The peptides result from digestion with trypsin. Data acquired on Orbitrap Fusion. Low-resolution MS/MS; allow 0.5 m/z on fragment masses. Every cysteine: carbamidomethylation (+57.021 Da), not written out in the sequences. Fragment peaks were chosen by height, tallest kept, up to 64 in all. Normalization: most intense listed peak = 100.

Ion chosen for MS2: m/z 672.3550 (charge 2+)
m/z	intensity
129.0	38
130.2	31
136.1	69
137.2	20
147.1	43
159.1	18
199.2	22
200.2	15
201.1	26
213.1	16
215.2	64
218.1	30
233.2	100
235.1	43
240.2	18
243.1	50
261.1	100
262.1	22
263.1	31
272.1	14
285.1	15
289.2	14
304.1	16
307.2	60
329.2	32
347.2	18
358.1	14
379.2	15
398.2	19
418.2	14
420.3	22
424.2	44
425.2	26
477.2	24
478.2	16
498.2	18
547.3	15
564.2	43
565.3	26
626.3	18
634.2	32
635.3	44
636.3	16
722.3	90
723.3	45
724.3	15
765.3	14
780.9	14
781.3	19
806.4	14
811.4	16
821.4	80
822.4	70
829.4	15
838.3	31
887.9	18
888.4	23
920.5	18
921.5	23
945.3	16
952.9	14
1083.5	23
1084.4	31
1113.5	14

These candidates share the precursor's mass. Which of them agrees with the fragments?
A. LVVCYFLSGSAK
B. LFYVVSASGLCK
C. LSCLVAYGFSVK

B
Match counts for b and y ions: 4 for A, 13 for B and 2 for C.

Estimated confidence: very strong
Fragment matches: 129.0 -> y1-H2O; 136.1 -> imm. Y; 147.1 -> y1; 233.2 -> a2; 243.1 -> b2-H2O; 261.1 -> b2; 289.2 -> y2-H2O; 307.2 -> y2; 420.3 -> y3; 424.2 -> b3; 477.2 -> y4; 547.3 -> y5-NH3; 564.2 -> y5; 635.3 -> y6; 636.3 -> y6 isotope; 722.3 -> y7; 723.3 -> y7 isotope; 821.4 -> y8; 920.5 -> y9; 1083.5 -> y10